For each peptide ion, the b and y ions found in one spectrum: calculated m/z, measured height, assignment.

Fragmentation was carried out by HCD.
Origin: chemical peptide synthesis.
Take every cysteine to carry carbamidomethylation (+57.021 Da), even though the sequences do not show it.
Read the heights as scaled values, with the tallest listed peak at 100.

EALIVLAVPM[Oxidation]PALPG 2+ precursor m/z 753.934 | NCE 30
173.092 100 y2
201.087 8 b2
286.176 9 y3
314.171 20 b3
427.255 12 b4
454.266 7 y5
639.408 7 b6
698.354 11 y7
710.445 21 b7
797.423 3 y8
809.513 13 b8
1053.601 3 b10

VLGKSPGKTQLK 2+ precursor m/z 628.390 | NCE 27
147.113 11 y1
213.160 25 b2
260.197 9 y2
270.181 5 b3
398.276 27 b4
429.756 7 y8++
485.308 42 b5
489.303 11 y4
493.803 12 y9++
522.314 88 y10++
555.338 14 b11++
578.856 56 y11++
767.477 5 b8
771.472 78 y7
858.504 100 y8
1043.621 49 y10
1109.668 9 b11

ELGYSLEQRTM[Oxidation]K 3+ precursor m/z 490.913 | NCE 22
243.134 3 b2
340.181 2 y5++
404.703 6 y6++
461.245 12 y7++
504.761 100 y8++
586.292 11 y9++
614.803 76 y10++
671.345 2 y11++

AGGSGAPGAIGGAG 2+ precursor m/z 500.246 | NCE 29
129.066 17 b2
147.076 32 y2
186.087 23 b3
204.098 10 y3
261.119 21 y4
273.119 7 b4
330.141 12 b5
374.203 16 y5
401.178 24 b6
445.241 3 y6
498.231 3 b7
502.262 3 y7
555.252 5 b8
599.315 100 y8
626.289 32 b9
670.352 3 y9
739.373 13 b10
796.395 6 b11
853.416 33 b12

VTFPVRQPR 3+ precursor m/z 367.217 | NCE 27
175.119 2 y1
201.123 5 b2
272.172 1 y2
376.730 27 y6++
450.264 70 y7++
500.788 100 y8++

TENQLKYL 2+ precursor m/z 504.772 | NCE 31
132.102 74 y1
231.098 100 b2
295.165 45 y2
423.260 44 y3
473.199 24 b4
536.344 33 y4
586.283 32 b5
714.378 17 b6
778.446 83 y6
877.441 38 b7

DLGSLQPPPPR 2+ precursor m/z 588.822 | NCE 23
175.119 3 y1
229.118 5 b2
272.172 3 y2
282.169 2 y5++
286.140 4 b3
369.224 4 y3
373.172 8 b4
466.277 6 y4
474.767 2 y9++
486.256 10 b5
563.330 100 y5
614.314 26 b6
691.389 19 y6
804.473 4 y7
891.505 2 y8
948.526 5 y9

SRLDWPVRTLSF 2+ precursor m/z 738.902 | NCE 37
166.086 35 y1
253.118 12 y2
357.224 4 b3
378.195 6 b6++
472.251 100 b4
505.780 10 b8++
556.304 3 b9++
612.846 4 b10++
623.351 8 y5
656.362 5 b11++
658.331 30 b5
819.472 41 y7
854.452 11 b7
1005.552 77 y8
1120.579 10 y9
1233.663 8 y10

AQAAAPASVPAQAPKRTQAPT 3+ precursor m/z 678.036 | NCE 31
200.103 44 b2
217.118 8 y2
271.140 33 b3
288.155 1 y3
337.185 13 y6++
342.177 20 b4
413.214 12 b5
633.352 34 y12++
673.363 3 y6
682.886 6 y13++
726.402 8 y14++
761.920 5 y15++
808.947 1 b17++
810.447 100 y16++
845.965 20 y17++
881.484 14 y18++
898.510 10 y8
917.003 20 y19++
969.548 5 y9
1097.606 1 y10
1168.643 2 y11
1265.696 41 y12
1364.765 1 y13
1451.797 2 y14

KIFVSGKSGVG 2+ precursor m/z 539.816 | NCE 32
175.108 6 y2
242.186 27 b2
389.255 18 b3
447.256 18 y5
452.766 3 b9++
502.300 3 b10++
504.278 36 y6
575.355 3 b5
591.310 91 y7
632.377 6 b6
690.378 45 y8
760.472 9 b7
837.446 100 y9
847.504 6 b8
950.531 21 y10